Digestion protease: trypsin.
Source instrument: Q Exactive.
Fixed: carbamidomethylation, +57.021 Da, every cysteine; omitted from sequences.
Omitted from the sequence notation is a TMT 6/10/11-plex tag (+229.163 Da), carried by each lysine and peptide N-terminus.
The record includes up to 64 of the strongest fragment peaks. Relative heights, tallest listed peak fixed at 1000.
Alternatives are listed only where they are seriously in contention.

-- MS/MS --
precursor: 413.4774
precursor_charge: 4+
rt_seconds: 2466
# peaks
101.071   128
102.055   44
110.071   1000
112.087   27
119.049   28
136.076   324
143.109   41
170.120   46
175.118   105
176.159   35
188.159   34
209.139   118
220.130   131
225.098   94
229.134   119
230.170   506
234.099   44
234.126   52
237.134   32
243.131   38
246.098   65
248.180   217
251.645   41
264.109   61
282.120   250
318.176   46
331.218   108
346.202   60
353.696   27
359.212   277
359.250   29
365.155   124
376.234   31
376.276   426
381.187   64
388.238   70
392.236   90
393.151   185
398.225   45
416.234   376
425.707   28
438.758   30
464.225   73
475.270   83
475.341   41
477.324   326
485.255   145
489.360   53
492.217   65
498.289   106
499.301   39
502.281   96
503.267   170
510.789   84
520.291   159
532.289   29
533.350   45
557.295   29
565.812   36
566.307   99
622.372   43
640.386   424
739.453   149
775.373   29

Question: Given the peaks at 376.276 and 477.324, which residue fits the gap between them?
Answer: The step is 101.048; threonine (T) has residue mass 101.048 and matches it.

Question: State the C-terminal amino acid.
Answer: K = lysine.

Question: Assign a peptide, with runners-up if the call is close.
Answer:
#1 EGSQGSHVYTK - 99%

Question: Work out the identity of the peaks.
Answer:
376.276  y1
477.324  y2
640.386  y3
739.453  y4
438.758  y5++
510.789  y7++
359.212  b1
416.234  b2
503.267  b3
775.373  b6
359.250  y1-NH3
622.372  y3-H2O
502.281  y7-NH3++
565.812  y8-H2O++
566.307  y8-NH3++
398.225  b2-H2O
485.255  b3-H2O
331.218  a1
388.238  a2
475.270  a3
209.139  int. HV-CO
225.098  int. SH
237.134  int. HV
264.109  int. GSH-H2O
282.120  int. GSH
381.187  int. GSHV
101.071  immonium Q
102.055  immonium E
110.071  immonium H
136.076  immonium Y
230.170  tag ion

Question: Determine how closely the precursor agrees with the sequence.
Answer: The calculated m/z equals 413.4767; accordingly, the error equals +1.6 ppm.